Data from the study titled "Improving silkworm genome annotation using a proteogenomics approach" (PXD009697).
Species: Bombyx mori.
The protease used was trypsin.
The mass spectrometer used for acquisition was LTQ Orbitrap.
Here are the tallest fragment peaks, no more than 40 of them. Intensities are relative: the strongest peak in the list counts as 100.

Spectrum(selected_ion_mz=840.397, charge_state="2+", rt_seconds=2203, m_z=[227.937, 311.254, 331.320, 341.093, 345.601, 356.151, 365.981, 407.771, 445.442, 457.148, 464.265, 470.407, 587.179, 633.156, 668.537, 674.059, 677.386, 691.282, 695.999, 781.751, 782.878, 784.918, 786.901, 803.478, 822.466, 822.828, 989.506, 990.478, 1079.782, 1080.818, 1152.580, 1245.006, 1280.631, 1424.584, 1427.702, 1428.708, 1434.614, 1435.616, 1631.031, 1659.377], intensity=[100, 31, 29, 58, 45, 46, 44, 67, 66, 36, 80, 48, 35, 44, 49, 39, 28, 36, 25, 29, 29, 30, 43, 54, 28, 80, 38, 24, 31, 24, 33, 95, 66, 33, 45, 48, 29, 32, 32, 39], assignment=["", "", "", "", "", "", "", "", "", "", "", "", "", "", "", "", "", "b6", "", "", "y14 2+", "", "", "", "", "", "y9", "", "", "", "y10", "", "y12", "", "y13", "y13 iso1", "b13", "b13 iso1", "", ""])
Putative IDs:
  DHFGAYGEIESIN[+0.9840]VK | likely